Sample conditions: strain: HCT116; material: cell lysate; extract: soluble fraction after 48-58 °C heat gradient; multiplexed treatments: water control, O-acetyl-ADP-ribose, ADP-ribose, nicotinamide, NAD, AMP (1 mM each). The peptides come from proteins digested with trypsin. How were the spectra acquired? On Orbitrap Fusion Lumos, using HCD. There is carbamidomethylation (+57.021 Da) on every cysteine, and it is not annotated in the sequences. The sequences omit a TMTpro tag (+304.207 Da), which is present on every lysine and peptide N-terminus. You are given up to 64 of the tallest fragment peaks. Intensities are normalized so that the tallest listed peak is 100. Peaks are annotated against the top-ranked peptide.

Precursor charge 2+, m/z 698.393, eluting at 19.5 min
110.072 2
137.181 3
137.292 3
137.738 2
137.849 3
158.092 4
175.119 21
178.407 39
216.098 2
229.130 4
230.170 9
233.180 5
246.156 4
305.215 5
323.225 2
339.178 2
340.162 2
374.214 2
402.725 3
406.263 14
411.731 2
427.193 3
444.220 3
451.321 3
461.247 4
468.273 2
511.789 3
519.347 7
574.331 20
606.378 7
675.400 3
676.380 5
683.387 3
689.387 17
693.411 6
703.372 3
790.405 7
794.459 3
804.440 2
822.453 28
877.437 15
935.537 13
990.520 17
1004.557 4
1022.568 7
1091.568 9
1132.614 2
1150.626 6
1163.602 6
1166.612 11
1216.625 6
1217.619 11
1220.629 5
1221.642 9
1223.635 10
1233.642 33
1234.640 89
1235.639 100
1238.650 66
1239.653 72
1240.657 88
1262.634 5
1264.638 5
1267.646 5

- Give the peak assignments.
    175.119 y1+ +R
  246.156 y2+ +A
  374.214 y3+ +Q
  461.247 y4+ +S
  574.331 y5+ +L
  703.372 y6+ +E
  790.405 y7+ +S
  877.437 y8+ +S
  990.520 y9+ +L
  406.263 b1+ +T
  519.347 b2+ +L
  606.378 b3+ +S
  693.411 b4+ +S
  822.453 b5+ +E
  935.537 b6+ +L
  1022.568 b7+ +S
  1150.626 b8+ +Q
  158.092 y1-NH3+
  229.130 y2-NH3+
  444.220 y4-NH3+
  675.400 b4-H2O+
  804.440 b5-H2O+
  1004.557 b7-H2O+
  1132.614 b8-H2O+
  794.459 a5+
  689.387 prec-H2O++
  305.215 tag ion

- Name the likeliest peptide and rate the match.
  TLSSELSQAR
Estimated probability: 0.99

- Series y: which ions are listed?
  y1, y2, y3, y4, y5, y6, y7, y8 and y9.

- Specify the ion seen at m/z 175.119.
  Ion y1+ is the peak at m/z 175.119: the last residue (R), charge 1+.

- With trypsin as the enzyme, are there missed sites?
  None.

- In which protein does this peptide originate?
  Ezrin (EZR, P15311), residues 533 to 542.